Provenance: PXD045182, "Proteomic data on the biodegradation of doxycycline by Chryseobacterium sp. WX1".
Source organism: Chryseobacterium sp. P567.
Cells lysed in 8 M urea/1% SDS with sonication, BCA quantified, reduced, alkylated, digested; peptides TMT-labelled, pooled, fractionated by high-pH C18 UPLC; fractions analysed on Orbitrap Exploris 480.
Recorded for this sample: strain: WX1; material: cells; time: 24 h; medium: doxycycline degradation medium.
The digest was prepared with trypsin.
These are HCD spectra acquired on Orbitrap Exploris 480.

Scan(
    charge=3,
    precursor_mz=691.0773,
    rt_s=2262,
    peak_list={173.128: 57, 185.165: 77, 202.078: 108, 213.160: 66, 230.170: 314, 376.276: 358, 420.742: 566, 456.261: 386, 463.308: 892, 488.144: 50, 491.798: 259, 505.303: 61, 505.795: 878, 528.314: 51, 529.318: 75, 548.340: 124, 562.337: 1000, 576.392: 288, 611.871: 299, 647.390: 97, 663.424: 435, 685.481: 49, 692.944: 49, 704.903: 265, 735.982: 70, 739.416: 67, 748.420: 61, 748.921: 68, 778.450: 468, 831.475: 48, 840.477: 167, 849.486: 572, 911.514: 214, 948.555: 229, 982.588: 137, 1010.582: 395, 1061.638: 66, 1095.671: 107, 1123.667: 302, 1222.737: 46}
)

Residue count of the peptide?
The peptide has 15 residues.

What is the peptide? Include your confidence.
[TMT6plex]-RPELDAVLVADSISK[TMT6plex]
P(correct): 0.99

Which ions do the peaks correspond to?
376.276 y1 | 463.308 y2 | 576.392 y3 | 663.424 y4 | 778.450 y5 | 849.486 y6 | 948.555 y7 | 1061.638 y8 | 840.477 b5 | 420.742 b5^2 | 911.514 b6 | 456.261 b6^2 | 1010.582 b7 | 505.795 b7^2 | 1123.667 b8 | 562.337 b8^2 | 1222.737 b9 | 611.871 b9^2 | 647.390 b10^2 | 704.903 b11^2 | 748.420 b12^2 | 831.475 y6-H2O | 739.416 b12-H2O^2 | 982.588 a7 | 1095.671 a8 | 185.165 int(VL-CO) | 213.160 int(VL) | 230.170 whole tag | 748.921 b12^2 isotope

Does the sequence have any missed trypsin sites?
No.

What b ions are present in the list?
b5, b6, b7, b8, b9, b10, b11 and b12.

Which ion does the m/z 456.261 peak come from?
The identity of the m/z 456.261 peak is b6^2: the first 6 residues (RPELDA), charge 2+.

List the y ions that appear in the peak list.
y1, y2, y3, y4, y5, y6, y7 and y8.